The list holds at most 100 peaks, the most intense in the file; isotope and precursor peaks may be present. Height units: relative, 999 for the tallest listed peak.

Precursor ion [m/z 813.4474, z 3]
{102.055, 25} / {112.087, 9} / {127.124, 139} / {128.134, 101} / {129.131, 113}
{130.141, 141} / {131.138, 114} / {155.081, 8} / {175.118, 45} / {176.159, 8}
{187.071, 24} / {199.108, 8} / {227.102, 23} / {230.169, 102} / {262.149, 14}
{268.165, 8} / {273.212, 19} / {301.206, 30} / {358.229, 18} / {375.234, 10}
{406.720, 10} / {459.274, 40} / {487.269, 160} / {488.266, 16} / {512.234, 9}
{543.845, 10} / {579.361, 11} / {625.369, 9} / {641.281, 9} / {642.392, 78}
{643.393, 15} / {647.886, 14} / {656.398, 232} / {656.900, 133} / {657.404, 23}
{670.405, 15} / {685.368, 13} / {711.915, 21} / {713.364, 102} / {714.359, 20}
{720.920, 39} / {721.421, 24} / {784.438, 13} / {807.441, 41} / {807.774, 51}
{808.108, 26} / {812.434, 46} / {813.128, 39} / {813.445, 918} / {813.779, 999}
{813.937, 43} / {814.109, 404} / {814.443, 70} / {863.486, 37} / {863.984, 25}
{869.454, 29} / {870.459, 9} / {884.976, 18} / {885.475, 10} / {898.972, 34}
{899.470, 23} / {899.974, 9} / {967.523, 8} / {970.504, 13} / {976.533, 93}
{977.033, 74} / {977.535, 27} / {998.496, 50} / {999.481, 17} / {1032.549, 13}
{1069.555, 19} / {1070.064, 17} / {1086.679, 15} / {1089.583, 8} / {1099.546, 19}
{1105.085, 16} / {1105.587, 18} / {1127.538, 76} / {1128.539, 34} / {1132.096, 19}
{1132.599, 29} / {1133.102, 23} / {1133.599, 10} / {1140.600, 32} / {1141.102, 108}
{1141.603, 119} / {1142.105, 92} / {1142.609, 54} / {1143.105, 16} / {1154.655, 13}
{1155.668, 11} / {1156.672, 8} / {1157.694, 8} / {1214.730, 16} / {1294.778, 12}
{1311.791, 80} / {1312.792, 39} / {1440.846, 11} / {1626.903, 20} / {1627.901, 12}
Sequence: [TMT6plex]-AGEPEVGEEPGASK[TMT6plex]PGLLSR (high)
Monoisotopic mass: 2437.3218 Da; Bonds covered: 15 of 19; Source protein: CDC42 effector protein 4 (CDC42EP4, A0A8V1AIK8); Species: Gallus gallus; Stretches of unproven order: P4-E5, S13-K14, P15-L17
Explained peaks:
imm. E 102.06
imm. R-NH3 112.09
tag reporter 127.12
tag reporter 128.13
tag reporter 129.13
tag reporter 130.14
tag reporter 131.14
internal PG 155.08
y1 175.12
internal GE 187.07
internal EP-CO 199.11
internal EP 227.10
tag ion 230.17
y2 262.15
internal PGL 268.17
a1 273.21
b1 301.21
b2 358.23
y3 375.23
a3 459.27
b3 487.27
internal PEVGE 512.23
y8²⁺ 543.85
y9²⁺ 579.36
y6-NH3 625.37
internal PEVGEE 641.28
y6 642.39
y6+i 643.39
y11-NH3²⁺ 647.89
y11²⁺ 656.40
y11²⁺+i 656.90
y11²⁺+2i 657.40
internal PGASK[TMT6plex] 670.41
a5 685.37
y12-H2O²⁺ 711.92
b5 713.36
y12²⁺ 720.92
y12²⁺+i 721.42
p-H2O³⁺ 807.44
p-H2O³⁺+i 807.77
p-H2O³⁺+2i 808.11
p³⁺ 813.45
p³⁺+i 813.78
p³⁺+2i 814.11
p³⁺+3i 814.44
y15²⁺ 863.49
y15²⁺+i 863.98
b7 869.45
b7+i 870.46
b14²⁺ 898.97
b14²⁺+i 899.47
b14²⁺+2i 899.97
y17-H2O²⁺ 967.52
a8 970.50
y17²⁺ 976.53
y17²⁺+i 977.03
y17²⁺+2i 977.54
b8 998.50
b17²⁺ 1032.55
y19²⁺ 1069.56
y19²⁺+i 1070.06
y8 1086.68
a9 1099.55
b9 1127.54
b9+i 1128.54
b19²⁺ 1132.60
b19²⁺+i 1133.10
b19²⁺+2i 1133.60
y10 1214.73
y11 1311.79
y11+i 1312.79
y12 1440.85
y14 1626.90
y14+i 1627.90

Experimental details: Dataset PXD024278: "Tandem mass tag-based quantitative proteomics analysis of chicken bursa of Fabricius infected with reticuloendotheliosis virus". Species: Gallus gallus. Sample conditions: strain: specific-pathogen-free chicken; material: bursa of Fabricius; fraction: 5. Enzymatic digestion was performed using trypsin. The instrument was Q Exactive Plus, and the fragmentation method was HCD.